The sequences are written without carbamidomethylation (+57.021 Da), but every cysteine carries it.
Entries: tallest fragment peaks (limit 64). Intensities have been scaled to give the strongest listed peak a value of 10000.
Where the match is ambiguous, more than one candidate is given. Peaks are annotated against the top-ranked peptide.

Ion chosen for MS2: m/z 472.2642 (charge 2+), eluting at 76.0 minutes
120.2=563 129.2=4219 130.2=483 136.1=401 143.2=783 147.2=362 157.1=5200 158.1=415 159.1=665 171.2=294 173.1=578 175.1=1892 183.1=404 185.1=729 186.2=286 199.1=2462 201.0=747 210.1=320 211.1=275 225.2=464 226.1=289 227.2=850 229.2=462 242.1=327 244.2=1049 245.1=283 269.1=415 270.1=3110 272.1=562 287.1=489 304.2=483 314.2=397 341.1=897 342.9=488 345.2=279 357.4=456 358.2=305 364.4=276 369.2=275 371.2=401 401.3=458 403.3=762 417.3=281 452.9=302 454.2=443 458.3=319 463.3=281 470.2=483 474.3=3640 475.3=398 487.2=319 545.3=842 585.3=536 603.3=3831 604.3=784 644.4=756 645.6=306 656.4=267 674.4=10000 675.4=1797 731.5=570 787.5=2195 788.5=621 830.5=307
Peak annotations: 175.1 y1 +R, 304.2 y2 +E, 403.3 y3 +V, 474.3 y4 +A, 603.3 y5 +E, 674.4 y6 +A, 787.5 y7 +I, 157.1 b1 +(carb)-L, 270.1 b2 +I, 341.1 b3 +A, 470.2 b4 +E, 287.1 y2-NH3, 585.3 y5-H2O, 656.4 y6-H2O, 129.2 a1, 242.1 a2, 475.3 y4 isotope, 604.3 y5 isotope, 675.4 y6 isotope, 788.5 y7 isotope
Best hit: (carb)-LIAEAVER, 0.90
Mods: carbamylation on the N-terminus
Chemical formula: C40H70N12O14
Calculated mass: 942.5134 Da
Precursor mass error: +0.4 ppm
Precursor neutral mass: 942.514 Da

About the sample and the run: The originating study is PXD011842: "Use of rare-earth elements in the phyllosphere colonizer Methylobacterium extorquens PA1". organism=Methylorubrum extorquens PA1. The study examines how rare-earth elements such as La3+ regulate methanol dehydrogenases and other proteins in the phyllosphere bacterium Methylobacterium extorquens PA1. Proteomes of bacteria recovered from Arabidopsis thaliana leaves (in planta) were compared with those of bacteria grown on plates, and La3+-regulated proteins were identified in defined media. Conditions of this sample: strain: PA1; material: bacterial cells. Enzyme: trypsin. Recorded with HCD fragmentation (instrument: Orbitrap Fusion). MS2 resolution: low (0.5 m/z tolerance).